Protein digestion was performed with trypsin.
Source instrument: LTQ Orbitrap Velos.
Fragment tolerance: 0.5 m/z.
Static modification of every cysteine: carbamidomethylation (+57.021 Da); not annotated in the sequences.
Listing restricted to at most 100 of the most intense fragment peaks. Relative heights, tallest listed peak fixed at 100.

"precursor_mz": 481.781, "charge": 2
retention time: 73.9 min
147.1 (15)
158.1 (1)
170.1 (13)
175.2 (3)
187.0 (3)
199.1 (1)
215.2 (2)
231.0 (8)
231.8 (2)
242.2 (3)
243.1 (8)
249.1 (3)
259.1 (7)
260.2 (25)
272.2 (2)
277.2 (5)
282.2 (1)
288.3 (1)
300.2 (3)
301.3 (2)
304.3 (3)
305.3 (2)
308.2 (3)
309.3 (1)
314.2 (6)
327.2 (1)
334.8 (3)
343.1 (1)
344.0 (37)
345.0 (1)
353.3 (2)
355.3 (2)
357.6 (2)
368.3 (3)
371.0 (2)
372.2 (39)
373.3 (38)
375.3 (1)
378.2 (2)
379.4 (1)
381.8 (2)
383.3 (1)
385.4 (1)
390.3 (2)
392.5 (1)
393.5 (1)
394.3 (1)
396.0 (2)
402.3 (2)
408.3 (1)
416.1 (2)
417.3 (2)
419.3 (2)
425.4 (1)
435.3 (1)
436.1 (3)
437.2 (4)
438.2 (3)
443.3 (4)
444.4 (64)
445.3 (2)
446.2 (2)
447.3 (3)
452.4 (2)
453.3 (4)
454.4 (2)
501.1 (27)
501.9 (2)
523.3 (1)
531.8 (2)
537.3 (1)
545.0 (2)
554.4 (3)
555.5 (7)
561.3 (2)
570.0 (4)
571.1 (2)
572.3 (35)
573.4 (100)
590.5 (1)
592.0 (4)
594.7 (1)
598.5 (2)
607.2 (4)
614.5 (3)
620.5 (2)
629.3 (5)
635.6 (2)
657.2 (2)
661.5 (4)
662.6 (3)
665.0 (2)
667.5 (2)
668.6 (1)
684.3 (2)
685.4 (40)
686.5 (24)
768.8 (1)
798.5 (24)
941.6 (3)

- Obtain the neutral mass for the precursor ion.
  Result 961.547 Da; calc: (m/z − 1.00728) × 2.

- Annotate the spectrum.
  {"y1": 147.1, "y2-H2O": 242.2, "y2-NH3": 243.1, "a2": 249.1, "b2-H2O": 259.1, "y2": 260.2, "b2": 277.2, "y6++": 344.0, "b3-H2O": 372.2, "y4": 444.4, "y4 13C": 445.3, "b4-H2O": 501.1, "y5-H2O": 555.5, "b5-H2O": 572.3, "y5": 573.4, "b6-H2O": 685.4, "y6": 686.5, "b7-H2O": 798.5}

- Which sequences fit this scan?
  1. EFIEALLK [secure, 99%]

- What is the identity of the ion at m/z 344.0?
  Ion: y6++. m/z: 344.0. Corresponds to the last 6 residues (IEALLK), charge 2+.

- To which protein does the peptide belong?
  Uncharacterized protein (JEQ12_017528, A0A6P3YM20), residues 154 to 161 (not unique: other genes encoding it, 1).

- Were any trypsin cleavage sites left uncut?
  No.